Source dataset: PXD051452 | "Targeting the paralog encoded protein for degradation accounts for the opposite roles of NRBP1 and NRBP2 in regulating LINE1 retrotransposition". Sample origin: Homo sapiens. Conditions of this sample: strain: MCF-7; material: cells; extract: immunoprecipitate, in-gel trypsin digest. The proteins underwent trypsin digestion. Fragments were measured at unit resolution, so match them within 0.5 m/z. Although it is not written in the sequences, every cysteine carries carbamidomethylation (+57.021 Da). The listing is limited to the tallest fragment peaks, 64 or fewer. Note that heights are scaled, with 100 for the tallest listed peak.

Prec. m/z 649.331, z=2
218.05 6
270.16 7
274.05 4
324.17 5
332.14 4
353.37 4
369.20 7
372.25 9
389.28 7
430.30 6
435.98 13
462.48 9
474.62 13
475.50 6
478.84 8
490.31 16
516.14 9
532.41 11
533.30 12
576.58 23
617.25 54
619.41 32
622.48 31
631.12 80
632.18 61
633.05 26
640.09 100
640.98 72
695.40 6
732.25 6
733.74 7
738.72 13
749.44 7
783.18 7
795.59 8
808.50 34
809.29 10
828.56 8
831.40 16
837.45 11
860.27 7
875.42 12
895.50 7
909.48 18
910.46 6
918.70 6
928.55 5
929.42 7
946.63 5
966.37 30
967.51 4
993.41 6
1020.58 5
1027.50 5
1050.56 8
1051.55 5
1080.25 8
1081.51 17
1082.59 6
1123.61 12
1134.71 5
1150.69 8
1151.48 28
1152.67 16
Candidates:
1. (+26)-RGEYIYTGNAK: about even
Peak labels: 218.05 [y2], 332.14 [y3], 369.20 [b3], 372.25 [y4-NH3], 389.28 [y4], 490.31 [y5], 532.41 [b4], 576.58 [b10^2+], 640.09 [precursor-H2O^2+], 749.44 [y7-NH3], 808.50 [b6], 909.48 [b7], 910.46 [b7 isotope], 929.42 [y8], 966.37 [b8], 967.51 [b8 isotope], 1123.61 [a10], 1151.48 [b10], 1152.67 [b10 isotope]